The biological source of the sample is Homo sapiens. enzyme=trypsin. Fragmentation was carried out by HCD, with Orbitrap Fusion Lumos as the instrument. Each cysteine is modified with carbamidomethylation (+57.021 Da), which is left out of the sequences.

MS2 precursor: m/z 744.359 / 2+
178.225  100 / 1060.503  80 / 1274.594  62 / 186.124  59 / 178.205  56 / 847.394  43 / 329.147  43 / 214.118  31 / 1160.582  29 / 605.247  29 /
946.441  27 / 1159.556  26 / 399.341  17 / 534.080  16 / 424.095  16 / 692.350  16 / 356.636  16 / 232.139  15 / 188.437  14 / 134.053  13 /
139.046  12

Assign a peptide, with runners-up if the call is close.
NVDVNVK[+114.0429]DEEGR (99%)

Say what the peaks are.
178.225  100 n/a / 1060.503  80 y8 / 1274.594  62 y10 / 186.124  59 a2 / 178.205  56 n/a / 847.394  43 y6 / 329.147  43 b3 / 214.118  31 b2 / 1160.582  29 n/a / 605.247  29 y5 /
946.441  27 y7 / 1159.556  26 y9 / 399.341  17 n/a / 534.080  16 n/a / 424.095  16 n/a / 692.350  16 n/a / 356.636  16 n/a / 232.139  15 y2 / 188.437  14 n/a / 134.053  13 n/a /
139.046  12 n/a

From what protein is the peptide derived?
Acyl-CoA-binding domain-containing protein 6 (ACBD6, Q9BR61), residues 182 to 193.